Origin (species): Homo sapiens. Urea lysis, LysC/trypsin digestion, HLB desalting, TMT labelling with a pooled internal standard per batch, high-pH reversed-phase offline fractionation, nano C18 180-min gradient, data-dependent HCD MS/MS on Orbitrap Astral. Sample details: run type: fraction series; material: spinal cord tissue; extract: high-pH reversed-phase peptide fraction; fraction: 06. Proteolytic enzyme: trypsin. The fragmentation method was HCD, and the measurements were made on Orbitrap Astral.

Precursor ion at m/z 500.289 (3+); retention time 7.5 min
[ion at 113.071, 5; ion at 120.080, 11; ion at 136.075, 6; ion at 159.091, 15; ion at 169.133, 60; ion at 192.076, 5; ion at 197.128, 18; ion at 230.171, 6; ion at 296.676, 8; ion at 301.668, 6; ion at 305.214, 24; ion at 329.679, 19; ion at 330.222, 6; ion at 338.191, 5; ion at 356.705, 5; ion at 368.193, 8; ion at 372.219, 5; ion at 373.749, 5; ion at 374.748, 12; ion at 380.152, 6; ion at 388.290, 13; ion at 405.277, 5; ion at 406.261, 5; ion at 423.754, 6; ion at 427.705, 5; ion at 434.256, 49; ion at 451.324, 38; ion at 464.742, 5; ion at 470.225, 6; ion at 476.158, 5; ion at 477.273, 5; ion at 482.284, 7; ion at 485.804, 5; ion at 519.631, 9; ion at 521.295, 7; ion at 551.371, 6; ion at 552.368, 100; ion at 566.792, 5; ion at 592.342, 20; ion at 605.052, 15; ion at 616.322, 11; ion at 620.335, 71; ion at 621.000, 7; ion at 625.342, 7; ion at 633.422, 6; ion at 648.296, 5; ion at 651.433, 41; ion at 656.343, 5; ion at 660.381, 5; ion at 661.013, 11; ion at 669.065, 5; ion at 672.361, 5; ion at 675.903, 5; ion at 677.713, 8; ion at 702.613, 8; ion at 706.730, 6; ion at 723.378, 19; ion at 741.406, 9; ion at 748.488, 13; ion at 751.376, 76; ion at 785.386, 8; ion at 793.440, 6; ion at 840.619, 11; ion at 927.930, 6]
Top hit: [+304.2071]-EWMPVTK[+304.2071] (prob. 0.99)
PTMs: a TMTpro tag on the N-terminus and a TMTpro tag on K7 | Bonds covered: 6 of 6 | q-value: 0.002 | Observed mass: 1497.845 Da
Peak assignments: 159.091: W immonium | 169.133: PV-CO internal | 197.128: PV internal | 305.214: intact tag | 374.748: y(4)²⁺ | 406.261: a(1) | 434.256: b(1) | 451.324: y(1) | 552.368: y(2) | 592.342: a(2) | 620.335: b(2) | 633.422: y(3)-H2O | 651.433: y(3) | 723.378: a(3) | 748.488: y(4) | 751.376: b(3)